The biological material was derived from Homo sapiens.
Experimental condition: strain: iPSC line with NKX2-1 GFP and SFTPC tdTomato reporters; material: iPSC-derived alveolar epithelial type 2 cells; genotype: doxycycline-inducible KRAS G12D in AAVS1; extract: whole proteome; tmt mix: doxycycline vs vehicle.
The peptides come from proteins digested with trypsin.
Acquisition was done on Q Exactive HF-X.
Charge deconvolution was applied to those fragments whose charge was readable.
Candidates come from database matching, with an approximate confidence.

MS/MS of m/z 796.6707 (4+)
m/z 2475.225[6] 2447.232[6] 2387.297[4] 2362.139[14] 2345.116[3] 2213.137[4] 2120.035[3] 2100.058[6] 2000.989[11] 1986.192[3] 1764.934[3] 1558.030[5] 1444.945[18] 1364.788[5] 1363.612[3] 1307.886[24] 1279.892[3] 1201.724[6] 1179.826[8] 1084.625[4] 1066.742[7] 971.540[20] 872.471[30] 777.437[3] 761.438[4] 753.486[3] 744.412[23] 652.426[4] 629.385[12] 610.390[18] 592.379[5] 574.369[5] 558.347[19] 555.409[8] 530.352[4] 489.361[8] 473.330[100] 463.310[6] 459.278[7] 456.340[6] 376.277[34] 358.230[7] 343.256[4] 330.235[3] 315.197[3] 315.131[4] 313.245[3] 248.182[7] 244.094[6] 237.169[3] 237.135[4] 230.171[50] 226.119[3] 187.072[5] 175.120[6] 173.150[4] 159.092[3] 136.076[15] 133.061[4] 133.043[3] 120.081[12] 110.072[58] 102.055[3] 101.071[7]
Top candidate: no peptide assigned